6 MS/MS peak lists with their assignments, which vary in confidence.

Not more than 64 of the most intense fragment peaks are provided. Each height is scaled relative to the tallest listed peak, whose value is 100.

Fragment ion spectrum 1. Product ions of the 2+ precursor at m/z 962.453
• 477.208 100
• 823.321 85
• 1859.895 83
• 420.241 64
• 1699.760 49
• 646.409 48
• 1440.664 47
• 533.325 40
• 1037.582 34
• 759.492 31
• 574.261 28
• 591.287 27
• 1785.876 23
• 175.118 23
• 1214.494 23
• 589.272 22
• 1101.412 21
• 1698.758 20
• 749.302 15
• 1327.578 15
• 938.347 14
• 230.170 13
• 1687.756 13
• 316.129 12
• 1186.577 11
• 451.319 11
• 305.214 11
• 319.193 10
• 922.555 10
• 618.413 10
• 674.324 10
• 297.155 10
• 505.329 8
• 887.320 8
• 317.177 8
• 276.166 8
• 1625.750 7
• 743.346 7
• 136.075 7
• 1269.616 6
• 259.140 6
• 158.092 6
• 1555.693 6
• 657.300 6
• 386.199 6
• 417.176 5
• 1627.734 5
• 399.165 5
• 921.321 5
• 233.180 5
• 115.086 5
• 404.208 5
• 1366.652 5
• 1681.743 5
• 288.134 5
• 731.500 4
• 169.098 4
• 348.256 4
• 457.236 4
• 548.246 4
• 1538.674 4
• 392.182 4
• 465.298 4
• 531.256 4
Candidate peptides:
1. [+304.2071]-DLLLYDC[+45.9877]M[+15.9949]PW[+31.9898]TR (prob. 40%)
2. something else (prob. 60%)
Fragment matches: y3-NH3 = 477.208, y6-CH4SO = 823.321, b1 = 420.241, b3 = 646.409, y11-CH4SO = 1440.664, b2 = 533.325, b6 = 1037.582, b4 = 759.492, y4-NH3 = 574.261, y4 = 591.287, y1 = 175.118, y9-CH4SO = 1214.494, y8-CH4SO = 1101.412, y10-CH4SO = 1327.578, y7-CH4SO = 938.347, internal PW[+31.9898] = 316.129, b7 = 1186.577, whole tag = 305.214, b5 = 922.555, a3 = 618.413, y5-CH4SO = 674.324, a2 = 505.329, y6 = 887.320, y2 = 276.166, Y immonium = 136.075, b8-CH4SO = 1269.616, y2-NH3 = 259.140, y1-NH3 = 158.092, internal PW[+31.9898]T = 417.176, internal PW[+31.9898]T-H2O = 399.165, internal PW[+31.9898]-CO = 288.134, a4 = 731.500, internal LYD = 392.182

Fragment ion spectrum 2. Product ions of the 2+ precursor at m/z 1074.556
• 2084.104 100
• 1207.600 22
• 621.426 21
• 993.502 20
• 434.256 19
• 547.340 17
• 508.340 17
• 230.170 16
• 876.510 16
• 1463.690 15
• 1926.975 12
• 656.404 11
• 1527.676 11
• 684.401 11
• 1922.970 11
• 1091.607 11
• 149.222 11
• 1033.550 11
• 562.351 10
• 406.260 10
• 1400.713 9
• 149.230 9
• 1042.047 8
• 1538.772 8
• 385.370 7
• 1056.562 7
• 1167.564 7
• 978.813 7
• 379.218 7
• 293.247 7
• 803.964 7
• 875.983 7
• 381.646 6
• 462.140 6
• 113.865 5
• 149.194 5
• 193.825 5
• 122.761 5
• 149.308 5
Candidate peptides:
1. [TMTpro]-EIHGHDVDGM[Oxidation]DLGK[TMTpro] as its M+1 isotope (prob. 99%)
Modified residues: a TMTpro tag on the N-terminus, oxidation on M10 and a TMTpro tag on K14 | Source protein: Myozenin-2 (Myoz2, Q9JJW5) | Location: 21-34 | Taxon: Mus musculus
Fragment matches: b8 = 1207.600, y3 = 621.426, b6 = 993.502, b1 = 434.256, b2 = 547.340, y2 = 508.340, y6-CH4SO = 876.510, a3 = 656.404, b3 = 684.401, a1 = 406.260, precursor-CH4SO(2+) = 1042.047

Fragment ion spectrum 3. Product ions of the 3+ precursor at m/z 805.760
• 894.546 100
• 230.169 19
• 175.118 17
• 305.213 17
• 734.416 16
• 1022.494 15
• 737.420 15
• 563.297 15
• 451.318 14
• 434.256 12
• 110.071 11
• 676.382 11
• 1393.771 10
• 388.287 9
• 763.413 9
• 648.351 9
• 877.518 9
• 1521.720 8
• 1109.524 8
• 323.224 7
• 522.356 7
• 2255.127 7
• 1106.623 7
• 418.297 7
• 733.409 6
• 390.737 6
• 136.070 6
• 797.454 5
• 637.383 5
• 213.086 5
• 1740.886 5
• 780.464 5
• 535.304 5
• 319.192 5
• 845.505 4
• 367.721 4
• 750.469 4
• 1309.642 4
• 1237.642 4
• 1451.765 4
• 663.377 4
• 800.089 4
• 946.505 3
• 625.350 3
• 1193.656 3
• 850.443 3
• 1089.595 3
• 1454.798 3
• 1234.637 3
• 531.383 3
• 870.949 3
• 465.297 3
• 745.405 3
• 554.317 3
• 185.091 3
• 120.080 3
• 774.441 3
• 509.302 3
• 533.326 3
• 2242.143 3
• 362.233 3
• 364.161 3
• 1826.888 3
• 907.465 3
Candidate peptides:
1. [TMTpro]-EELSSGDSLSPDPW[Trp->Kynurenin]K[TMTpro]R (prob. 90%)
Modified residues: a TMTpro tag on the N-terminus, oxidation to kynurenine on W14 and a TMTpro tag on K15 | Source protein: Afadin (Afdn, Q9QZQ1) | Location: 1501-1516 | Taxon: Mus musculus
Fragment matches: y4 = 894.546, y1 = 175.118, whole tag = 305.213, b7 = 1022.494, b2 = 563.297, b1 = 434.256, b3 = 676.382, y9 = 1393.771, b4 = 763.413, y4-NH3 = 877.518, b12 = 1521.720, b8 = 1109.524, y6 = 1106.623, y3-NH3(2+) = 390.737, internal PD = 213.086, y3-NH3 = 780.464, a2 = 535.304, b10 = 1309.642, precursor-NH3(3+) = 800.089, y7 = 1193.656, b5 = 850.443, y6-NH3 = 1089.595, b4-H2O = 745.405, internal SP = 185.091, b6 = 907.465

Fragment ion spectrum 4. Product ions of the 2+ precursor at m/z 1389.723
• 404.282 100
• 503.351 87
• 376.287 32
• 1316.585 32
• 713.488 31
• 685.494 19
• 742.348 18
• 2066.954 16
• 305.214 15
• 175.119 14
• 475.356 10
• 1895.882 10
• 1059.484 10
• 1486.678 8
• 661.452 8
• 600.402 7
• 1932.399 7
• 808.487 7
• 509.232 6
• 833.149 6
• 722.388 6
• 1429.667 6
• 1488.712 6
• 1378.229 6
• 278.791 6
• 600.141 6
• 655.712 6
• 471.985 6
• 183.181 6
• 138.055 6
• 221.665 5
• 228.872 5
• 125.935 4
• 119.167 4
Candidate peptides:
1. [TMTpro]-VVPLP[Oxidation]GPP[Oxidation]GAAGLP[Oxidation]GSP[Oxidation]GFP[Oxidation]GPQGDR (prob. 35%)
2. something else (prob. 65%)
Fragment matches: b1 = 404.282, b2 = 503.351, a1 = 376.287, y13 = 1316.585, b4 = 713.488, a4 = 685.494, y7 = 742.348, whole tag = 305.214, y1 = 175.119, a2 = 475.356, y20 = 1895.882, y10 = 1059.484, y15 = 1486.678, b3 = 600.402, internal P[Oxidation]GPP[Oxidation]GA = 509.232, y14 = 1429.667

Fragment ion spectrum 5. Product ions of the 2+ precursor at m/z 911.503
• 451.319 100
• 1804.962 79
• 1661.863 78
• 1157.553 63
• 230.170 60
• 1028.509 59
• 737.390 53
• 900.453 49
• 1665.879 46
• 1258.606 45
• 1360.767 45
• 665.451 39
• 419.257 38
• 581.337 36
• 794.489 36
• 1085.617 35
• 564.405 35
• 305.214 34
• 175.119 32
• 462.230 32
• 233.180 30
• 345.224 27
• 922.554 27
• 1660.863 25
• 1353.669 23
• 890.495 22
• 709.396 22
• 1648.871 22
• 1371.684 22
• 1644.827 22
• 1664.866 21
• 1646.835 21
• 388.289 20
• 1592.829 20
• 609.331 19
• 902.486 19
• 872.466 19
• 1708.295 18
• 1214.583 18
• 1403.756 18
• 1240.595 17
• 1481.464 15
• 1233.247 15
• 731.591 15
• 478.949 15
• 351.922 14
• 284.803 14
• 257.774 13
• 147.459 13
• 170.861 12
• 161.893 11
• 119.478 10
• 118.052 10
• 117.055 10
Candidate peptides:
1. [TMTpro]-NW[Trp->Kynurenin]QYQETIK[TMTpro] (prob. 90%)
Modified residues: a TMTpro tag on the N-terminus, oxidation to kynurenine on W2 and a TMTpro tag on K9 | Source protein: 26S proteasome non-ATPase regulatory subunit 6 (Psmd6, Q99JI4) | Location: 363-371 | Taxon: Mus musculus
Fragment matches: y1 = 451.319, b6 = 1157.553, b5 = 1028.509, b3 = 737.390, b4 = 900.453, b7 = 1258.606, y3 = 665.451, b1 = 419.257, a2 = 581.337, y4 = 794.489, y6 = 1085.617, y2 = 564.405, whole tag = 305.214, y5 = 922.554, b8-H2O = 1353.669, a3 = 709.396, b8 = 1371.684, b2 = 609.331, y8 = 1403.756, b7-H2O = 1240.595

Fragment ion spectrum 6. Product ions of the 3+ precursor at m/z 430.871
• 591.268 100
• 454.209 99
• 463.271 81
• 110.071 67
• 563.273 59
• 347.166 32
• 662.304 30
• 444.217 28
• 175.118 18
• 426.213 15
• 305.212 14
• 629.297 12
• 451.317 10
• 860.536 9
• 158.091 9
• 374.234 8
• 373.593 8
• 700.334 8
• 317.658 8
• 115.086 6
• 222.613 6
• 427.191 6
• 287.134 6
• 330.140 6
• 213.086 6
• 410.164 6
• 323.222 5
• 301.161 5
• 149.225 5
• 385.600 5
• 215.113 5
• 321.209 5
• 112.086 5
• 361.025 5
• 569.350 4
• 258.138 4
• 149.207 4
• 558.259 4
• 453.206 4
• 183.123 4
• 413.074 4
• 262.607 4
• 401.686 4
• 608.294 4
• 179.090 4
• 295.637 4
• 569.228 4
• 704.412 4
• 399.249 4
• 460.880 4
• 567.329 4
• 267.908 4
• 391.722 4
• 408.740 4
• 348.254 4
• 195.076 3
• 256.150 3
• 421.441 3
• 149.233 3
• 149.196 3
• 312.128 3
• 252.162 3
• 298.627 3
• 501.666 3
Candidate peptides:
1. [+304.2071]-C[+45.9877]HAANPN[+0.9840]GR (prob. 85%)
2. something else (prob. 15%)
Source protein: Fibrinogen beta chain (Fgb, Q8K0E8) | Location: 427-435 | Taxon: Mus musculus
Fragment matches: b2 = 591.268, b1 = 454.209, H immonium = 110.071, a2 = 563.273, y3 = 347.166, b3 = 662.304, y4 = 444.217, y1 = 175.118, a1 = 426.213, whole tag = 305.212, y6 = 629.297, y1-NH3 = 158.091, y7 = 700.334, y4(2+) = 222.613, y4-NH3 = 427.191, b2-H2O(2+) = 287.134, y3-NH3 = 330.140, internal PN[+0.9840] = 213.086, y2-NH3 = 215.113, R-NH3 immonium = 112.086, y5 = 558.259

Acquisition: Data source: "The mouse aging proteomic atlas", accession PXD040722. The material is from Mus musculus. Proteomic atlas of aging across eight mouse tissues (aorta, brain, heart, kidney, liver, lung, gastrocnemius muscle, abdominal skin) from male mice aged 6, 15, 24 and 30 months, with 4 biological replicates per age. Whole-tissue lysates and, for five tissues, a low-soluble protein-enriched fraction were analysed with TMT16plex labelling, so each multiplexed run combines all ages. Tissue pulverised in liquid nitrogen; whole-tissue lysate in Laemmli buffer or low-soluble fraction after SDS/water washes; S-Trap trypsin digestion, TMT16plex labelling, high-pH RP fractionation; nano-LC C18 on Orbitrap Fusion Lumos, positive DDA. Cleavage enzyme: trypsin. Which instrument? Orbitrap Fusion Lumos.